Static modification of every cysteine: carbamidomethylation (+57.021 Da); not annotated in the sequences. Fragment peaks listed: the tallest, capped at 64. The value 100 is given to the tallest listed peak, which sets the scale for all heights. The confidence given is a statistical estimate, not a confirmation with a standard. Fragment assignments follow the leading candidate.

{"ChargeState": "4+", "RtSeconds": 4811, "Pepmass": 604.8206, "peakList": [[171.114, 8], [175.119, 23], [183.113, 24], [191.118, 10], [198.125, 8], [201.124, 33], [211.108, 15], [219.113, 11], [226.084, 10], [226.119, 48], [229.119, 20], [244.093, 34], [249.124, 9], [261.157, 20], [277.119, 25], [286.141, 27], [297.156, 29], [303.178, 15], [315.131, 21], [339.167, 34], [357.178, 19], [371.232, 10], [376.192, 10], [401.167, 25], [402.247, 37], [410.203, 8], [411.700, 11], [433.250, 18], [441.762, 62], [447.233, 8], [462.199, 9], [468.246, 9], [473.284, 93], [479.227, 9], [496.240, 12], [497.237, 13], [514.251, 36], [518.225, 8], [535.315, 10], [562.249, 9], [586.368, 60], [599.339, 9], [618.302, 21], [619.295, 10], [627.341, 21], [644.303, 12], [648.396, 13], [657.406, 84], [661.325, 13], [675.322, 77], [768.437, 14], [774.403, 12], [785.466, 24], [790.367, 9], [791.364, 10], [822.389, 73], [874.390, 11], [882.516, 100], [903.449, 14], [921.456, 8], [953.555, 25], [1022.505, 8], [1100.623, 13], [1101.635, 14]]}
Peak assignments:
175.12,y1 +R
303.18,y2 +Q
402.25,y3 +V
473.28,y4 +A
586.37,y5 +L
657.41,y6 +A
785.47,y7 +Q
882.52,y8 +P
441.76,y8^2+
953.56,y9 +A
1100.62,y10 +F
171.11,b2 +IG
286.14,b3 +D
514.25,b5 +ID
627.34,b6 +I
774.40,b7 +F
903.45,b8 +E
768.44,y7-17
433.25,y8-17^2+
496.24,b5-18
599.34,a6
191.12,internal-AF-28
198.13,internal-PQ-28
219.11,internal-AF
226.08,internal-NE-18
226.12,internal-PQ
244.09,internal-NE
249.12,internal-FE-28
277.12,internal-FE
297.16,internal-APQ
315.13,internal-NEA
401.17,internal-GDID
462.20,internal-NEAF
1101.64,y10 M+1
Peptide: IGDIDIFEVNEAFAPQALAVQR
Posterior probability: 0.99
Monoisotopic mass: 2415.2434 Da | Matched intensity: 64% | Bond coverage: 16 of 21 | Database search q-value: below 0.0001 | Neutral mass: 2415.253 Da | Order taken from the database: I1-G2, I4-D5, V9-A12
Further peaks fit a co-eluting peptide: EVQASFETVFGGNWNK/3 at m/z 604.96, with b2 229.12, y2 261.16, b3 357.18, y3 447.23, y5 618.30, y6 675.32, b7 791.36, y7 822.39, y8 921.46, y9 1022.51

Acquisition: Proteolytic enzyme: trypsin. Fragmentation type: HCD.